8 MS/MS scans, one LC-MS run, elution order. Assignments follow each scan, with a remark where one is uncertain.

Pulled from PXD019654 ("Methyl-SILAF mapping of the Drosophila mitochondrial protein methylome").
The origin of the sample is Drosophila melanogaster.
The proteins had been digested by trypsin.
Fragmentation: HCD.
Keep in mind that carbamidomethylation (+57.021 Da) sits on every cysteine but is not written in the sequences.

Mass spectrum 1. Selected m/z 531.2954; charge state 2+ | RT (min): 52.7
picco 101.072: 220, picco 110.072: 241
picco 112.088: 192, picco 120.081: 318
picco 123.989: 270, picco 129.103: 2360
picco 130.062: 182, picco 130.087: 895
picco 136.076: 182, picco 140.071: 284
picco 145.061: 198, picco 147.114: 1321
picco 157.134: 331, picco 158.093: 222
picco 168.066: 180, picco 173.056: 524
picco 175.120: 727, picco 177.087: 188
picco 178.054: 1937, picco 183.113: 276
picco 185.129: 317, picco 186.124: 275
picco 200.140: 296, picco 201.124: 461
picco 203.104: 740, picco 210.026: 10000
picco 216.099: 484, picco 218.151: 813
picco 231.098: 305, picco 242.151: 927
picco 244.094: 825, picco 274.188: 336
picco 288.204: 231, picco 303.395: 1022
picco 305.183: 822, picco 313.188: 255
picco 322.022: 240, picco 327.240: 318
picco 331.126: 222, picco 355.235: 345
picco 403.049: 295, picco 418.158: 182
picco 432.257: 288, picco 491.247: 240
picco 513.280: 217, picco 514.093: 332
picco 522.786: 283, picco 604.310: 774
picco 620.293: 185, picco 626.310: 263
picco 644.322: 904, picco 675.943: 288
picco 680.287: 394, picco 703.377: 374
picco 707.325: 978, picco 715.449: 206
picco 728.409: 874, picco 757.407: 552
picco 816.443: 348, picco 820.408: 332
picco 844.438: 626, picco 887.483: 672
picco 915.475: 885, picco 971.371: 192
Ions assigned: 147.11 y1 +K, 218.15 y2 +A, 305.18 y3 +S, 644.32 b6, 757.41 b7 +L, 844.44 b8 +S, 915.48 b9 +A, 129.10 y1-18, 130.09 y1-17, 200.14 y2-18, 201.12 y2-17, 626.31 b6-18, 816.44 a8, 887.48 a9, 522.79 p-17(2+), 112.09 R-17 immonium
Best match: RAMPSTLSAK - moderate, 75%; alternatively something else - very low, 25%

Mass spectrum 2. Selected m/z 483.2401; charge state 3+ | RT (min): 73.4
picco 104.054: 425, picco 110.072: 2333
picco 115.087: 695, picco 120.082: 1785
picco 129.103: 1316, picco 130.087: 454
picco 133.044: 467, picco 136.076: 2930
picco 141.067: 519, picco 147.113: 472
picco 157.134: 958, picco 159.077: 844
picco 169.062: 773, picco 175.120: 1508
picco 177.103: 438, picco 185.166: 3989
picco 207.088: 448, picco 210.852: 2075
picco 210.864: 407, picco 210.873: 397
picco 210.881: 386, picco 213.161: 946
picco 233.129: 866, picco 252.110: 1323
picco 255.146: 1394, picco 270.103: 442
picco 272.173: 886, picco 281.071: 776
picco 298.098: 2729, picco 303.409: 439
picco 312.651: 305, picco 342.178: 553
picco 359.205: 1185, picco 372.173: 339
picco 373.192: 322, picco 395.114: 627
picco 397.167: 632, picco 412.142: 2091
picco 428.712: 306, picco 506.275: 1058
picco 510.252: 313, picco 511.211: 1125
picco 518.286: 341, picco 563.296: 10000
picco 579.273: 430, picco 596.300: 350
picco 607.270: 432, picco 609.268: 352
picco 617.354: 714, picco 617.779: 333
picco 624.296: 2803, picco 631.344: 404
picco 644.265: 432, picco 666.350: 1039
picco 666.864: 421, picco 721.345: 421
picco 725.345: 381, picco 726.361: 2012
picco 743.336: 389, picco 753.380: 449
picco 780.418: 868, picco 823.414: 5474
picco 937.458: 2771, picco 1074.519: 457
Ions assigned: 175.12 y1 +R, 272.17 y2 +P, 359.21 y3 +S, 506.28 y4 +F, 563.30 y5 +G, 726.36 y6 +Y, 823.41 y7 +P, 937.46 y8 +N, 1074.52 y9 +H, 617.78 y10(2+) +C, 213.16 b2 +IV, 373.19 b3 +C, 510.25 b4 +H, 624.30 b5 +N, 312.65 b5(2+), 721.35 b6 +P, 255.15 y2-17, 342.18 y3-17, 609.27 y10-17(2+), 607.27 b5-17, 185.17 a2, 596.30 a5, 252.11 HN internal, 270.10 CH-28 internal, 298.10 CH internal, 397.17 VCH internal, 412.14 CHN internal, 511.21 VCHN internal, 110.07 H immonium, 120.08 F immonium, 133.04 C(cam) immonium, 136.08 Y immonium
Best match: IVCHNPYGFSPR selected as M+1 - very high, 99%
Chemical formula: C65H95N19O17S
Intensity explained: 73%
Bonds covered: 10 of 11
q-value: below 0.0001
Protein's organism: Drosophila melanogaster

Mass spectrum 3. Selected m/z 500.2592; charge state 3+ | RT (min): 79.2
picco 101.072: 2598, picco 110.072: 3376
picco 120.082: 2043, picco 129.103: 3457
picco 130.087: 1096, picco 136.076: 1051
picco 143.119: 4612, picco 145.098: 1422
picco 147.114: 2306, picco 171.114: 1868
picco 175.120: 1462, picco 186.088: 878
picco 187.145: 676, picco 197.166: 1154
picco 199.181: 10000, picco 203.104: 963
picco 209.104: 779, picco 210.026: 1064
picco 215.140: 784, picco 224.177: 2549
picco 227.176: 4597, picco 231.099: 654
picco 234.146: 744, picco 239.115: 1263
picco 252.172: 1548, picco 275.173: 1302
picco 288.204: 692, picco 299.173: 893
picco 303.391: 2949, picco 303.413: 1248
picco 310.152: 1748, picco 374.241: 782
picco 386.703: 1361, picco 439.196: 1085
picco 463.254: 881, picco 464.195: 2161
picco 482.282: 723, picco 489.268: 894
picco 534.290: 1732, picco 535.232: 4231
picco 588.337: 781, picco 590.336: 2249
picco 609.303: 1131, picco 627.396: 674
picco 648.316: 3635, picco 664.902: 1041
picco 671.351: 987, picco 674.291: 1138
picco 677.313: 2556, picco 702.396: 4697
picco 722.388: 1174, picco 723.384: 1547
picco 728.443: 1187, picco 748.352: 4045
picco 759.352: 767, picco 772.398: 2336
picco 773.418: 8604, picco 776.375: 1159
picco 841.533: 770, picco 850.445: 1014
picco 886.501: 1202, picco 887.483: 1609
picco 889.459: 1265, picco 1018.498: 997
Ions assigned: 175.12 y1 +R, 464.20 y3 +CE, 535.23 y4 +A, 648.32 y5 +L, 776.38 y6 +Q, 889.46 y7 +I, 1018.50 y8 +E, 171.11 b2 +GL, 609.30 b6, 722.39 b7 +I, 850.45 b8 +Q, 759.35 y6-17, 143.12 a2, 310.15 TAH internal, 439.20 TAHE internal, 101.07 Q immonium, 110.07 H immonium
Best match: GLTAHEIQLACER selected as M+1 - very high, 99%
Chemical formula: C62H104N20O21S
Intensity explained: 28%
Bonds covered: 8 of 12
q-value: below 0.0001
Protein's organism: Drosophila melanogaster

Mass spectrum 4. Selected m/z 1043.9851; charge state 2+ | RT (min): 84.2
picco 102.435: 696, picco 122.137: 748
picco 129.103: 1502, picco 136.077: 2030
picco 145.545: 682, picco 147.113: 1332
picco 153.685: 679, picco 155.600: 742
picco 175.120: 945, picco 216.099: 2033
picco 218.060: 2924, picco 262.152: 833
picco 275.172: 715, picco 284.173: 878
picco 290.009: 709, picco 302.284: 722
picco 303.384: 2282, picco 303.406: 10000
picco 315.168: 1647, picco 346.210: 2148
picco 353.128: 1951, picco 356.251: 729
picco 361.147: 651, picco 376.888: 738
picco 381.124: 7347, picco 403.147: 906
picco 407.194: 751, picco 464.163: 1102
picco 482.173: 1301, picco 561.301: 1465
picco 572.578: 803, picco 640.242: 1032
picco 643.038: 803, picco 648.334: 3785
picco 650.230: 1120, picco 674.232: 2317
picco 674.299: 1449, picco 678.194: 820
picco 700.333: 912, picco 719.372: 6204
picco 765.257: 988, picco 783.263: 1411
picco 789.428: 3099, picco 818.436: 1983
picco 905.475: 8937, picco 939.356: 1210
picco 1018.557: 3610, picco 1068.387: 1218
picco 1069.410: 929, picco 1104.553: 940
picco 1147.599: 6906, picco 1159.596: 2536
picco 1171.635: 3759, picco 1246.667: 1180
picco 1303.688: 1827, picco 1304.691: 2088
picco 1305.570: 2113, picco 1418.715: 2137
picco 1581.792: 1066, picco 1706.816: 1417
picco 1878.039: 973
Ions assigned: 147.11 y1 +K, 275.17 y2 +Q, 346.21 y3 +A, 561.30 y5 +SQ, 648.33 y6 +S, 719.37 y7 +A, 818.44 y8 +V, 905.48 y9 +S, 1018.56 y10 +I, 1147.60 y11 +E, 1246.67 y12 +V, 1303.69 y13 +G, 1418.72 y14 +D, 218.06 b2 +CG, 381.12 b3 +Y, 482.17 b4 +T, 783.26 b7 +GED, 939.36 b9 +GV, 129.10 y1-18, 464.16 b4-18, 650.23 b6-18, 765.26 b7-18, 353.13 a3, 216.10 SQ internal, 403.15 TGED internal, 136.08 Y immonium, 1304.69 y13 isotope
Best match: CGYTGEDGVEISVASSQAQK selected as M+1 - very high, 99%
Chemical formula: C85H136N24O35S
Intensity explained: 58%
Bonds covered: 16 of 19
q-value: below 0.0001
Protein's organism: Drosophila melanogaster

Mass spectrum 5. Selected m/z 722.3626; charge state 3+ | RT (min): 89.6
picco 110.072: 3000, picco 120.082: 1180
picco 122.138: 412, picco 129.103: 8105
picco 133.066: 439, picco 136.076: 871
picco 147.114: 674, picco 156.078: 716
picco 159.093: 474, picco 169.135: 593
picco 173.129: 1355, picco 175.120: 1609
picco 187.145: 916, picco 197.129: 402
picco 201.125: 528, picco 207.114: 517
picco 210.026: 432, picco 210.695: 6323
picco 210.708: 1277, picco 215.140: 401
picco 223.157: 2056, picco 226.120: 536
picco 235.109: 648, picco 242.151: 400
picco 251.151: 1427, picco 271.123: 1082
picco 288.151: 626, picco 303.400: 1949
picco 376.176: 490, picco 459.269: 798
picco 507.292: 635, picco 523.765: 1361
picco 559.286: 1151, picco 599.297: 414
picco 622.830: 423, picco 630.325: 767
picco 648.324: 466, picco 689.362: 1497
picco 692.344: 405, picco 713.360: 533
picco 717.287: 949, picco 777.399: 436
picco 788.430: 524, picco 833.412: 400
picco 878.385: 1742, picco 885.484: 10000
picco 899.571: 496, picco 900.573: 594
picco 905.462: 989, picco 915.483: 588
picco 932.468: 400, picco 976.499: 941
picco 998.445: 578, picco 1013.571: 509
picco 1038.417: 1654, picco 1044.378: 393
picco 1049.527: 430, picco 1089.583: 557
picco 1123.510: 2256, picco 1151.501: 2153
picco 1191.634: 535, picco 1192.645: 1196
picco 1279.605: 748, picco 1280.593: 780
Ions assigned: 175.12 y1 +R, 459.27 y4 +GIN, 689.36 y6 +TE, 788.43 y7 +V, 885.48 y8 +P, 1013.57 y9 +K, 507.29 y9(2+), 288.15 b2 +MR, 878.39 b8, 1038.42 b9 +C, 1151.50 b10 +L, 1279.61 b11 +K, 271.12 b2-17, 1123.51 a10, 120.08 F immonium
Best match: MRPFSGSDCLKPVTEGINR selected as M+1 - very high, 99%
Chemical formula: C91H150N28O29S2
Intensity explained: 35%
Bonds covered: 9 of 18
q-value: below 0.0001
Protein's organism: Drosophila melanogaster

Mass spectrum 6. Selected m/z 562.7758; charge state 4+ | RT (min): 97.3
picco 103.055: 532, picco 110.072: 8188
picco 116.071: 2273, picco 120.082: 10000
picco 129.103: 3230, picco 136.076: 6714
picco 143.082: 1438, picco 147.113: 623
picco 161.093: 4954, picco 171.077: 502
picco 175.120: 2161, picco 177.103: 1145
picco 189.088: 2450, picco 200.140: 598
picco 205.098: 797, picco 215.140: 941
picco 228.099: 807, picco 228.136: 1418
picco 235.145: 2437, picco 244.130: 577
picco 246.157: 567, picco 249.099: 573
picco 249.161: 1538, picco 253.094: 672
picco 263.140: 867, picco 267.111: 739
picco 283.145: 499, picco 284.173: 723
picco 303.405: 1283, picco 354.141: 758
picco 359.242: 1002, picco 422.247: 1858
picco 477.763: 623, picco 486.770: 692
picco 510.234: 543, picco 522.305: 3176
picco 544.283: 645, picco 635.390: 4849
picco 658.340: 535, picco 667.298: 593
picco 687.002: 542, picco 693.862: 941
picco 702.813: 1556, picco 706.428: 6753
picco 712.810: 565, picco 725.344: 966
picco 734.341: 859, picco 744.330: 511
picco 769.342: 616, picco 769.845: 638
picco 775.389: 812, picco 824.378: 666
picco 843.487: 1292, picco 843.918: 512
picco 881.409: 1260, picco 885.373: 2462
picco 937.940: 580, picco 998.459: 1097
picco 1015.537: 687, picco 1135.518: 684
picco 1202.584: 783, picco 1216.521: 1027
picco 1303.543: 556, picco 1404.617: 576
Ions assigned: 175.12 y1 +R, 246.16 y2 +A, 359.24 y3 +L, 522.31 y4 +Y, 635.39 y5 +L, 706.43 y6 +A, 843.49 y7 +H, 422.25 y7(2+), 486.77 y8(2+) +E, 544.28 y9(2+) +D, 1202.58 y10 +D, 658.34 y11(2+) +L, 693.86 y12(2+) +A, 775.39 y13(2+) +Y, 843.92 y14(2+) +H, 687.00 y18(3+), 189.09 b2 +TS, 477.76 y8-18(2+), 171.08 b2-18, 228.10 b3-18, 161.09 a2, 244.13 SGV internal, 249.10 EH-18 internal, 253.09 DH internal, 267.11 EH internal, 354.14 TDH internal, 110.07 H immonium, 136.08 Y immonium
Best match: TSGVTDHYALDDEHALYLAR selected as M+1 - very high, 99%
Chemical formula: C98H147N27O34
Intensity explained: 54%
Bonds covered: 15 of 19
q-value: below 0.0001
Protein's organism: Drosophila melanogaster

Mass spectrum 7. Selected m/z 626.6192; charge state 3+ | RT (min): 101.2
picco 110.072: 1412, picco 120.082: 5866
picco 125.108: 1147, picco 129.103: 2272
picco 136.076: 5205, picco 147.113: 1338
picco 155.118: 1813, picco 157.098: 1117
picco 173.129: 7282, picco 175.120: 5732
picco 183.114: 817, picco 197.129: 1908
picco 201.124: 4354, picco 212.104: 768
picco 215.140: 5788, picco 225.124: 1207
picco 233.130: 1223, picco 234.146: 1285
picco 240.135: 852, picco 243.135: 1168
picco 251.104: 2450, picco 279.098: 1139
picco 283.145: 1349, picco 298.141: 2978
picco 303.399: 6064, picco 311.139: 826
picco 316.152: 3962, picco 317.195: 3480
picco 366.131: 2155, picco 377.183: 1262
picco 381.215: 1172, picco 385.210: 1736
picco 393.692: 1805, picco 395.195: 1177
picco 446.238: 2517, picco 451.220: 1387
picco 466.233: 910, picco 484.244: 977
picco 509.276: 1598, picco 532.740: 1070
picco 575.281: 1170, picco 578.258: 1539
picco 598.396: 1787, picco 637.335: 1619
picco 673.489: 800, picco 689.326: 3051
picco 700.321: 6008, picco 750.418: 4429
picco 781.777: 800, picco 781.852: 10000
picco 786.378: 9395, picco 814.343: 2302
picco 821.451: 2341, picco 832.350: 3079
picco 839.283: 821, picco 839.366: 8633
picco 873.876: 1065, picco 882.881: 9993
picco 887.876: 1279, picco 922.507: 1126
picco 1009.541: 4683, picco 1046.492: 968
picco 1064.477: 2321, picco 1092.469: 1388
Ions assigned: none
Best match: no peptide assigned

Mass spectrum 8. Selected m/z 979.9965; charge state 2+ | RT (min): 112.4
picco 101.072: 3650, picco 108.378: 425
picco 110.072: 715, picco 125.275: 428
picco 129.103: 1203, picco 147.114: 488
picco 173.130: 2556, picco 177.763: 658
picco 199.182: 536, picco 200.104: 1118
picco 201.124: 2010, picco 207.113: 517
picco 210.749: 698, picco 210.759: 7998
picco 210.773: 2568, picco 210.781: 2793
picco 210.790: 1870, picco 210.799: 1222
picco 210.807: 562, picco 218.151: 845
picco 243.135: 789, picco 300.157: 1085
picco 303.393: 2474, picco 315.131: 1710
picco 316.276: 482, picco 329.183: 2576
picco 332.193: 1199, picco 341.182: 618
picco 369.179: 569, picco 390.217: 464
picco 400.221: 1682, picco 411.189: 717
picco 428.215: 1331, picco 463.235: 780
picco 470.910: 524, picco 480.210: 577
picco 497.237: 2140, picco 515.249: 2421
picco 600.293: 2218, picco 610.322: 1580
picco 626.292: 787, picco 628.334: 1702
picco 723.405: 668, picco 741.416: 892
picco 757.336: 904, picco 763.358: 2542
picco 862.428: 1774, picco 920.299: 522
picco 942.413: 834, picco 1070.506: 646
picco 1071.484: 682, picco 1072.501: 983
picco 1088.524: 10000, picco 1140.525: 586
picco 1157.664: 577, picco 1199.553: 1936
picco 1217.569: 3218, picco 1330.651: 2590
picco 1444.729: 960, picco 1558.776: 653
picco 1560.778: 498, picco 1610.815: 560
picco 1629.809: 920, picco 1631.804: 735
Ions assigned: 147.11 y1 +K, 218.15 y2 +A, 332.19 y3 +N, 463.24 y4 +M, 600.29 y5 +H, 763.36 y6 +Y, 862.43 y7 +V, 1088.52 y9 +PE, 1217.57 y10 +E, 1330.65 y11 +L, 1558.78 y13 +DL, 1629.81 y14 +A, 201.12 b2 +SL, 329.18 b3 +Q, 400.22 b4 +A, 515.25 b5 +D, 628.33 b6 +L, 741.42 b7 +L, 129.10 y1-18, 1070.51 y9-18, 1199.55 y10-18, 497.24 b5-18, 610.32 b6-18, 723.41 b7-18, 173.13 a2, 200.10 QA internal, 243.14 LE internal, 300.16 ADL internal, 315.13 QAD internal, 428.22 LQAD internal, 626.29 PEVYH internal, 757.34 PEVYHM internal, 101.07 Q immonium, 110.07 H immonium
Best match: SLQADLLEPEVYHMNAK selected as M+1 - very high, 99%
Chemical formula: C86H136N22O28S
Intensity explained: 65%
Bonds covered: 14 of 16
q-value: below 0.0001
Protein's organism: Drosophila melanogaster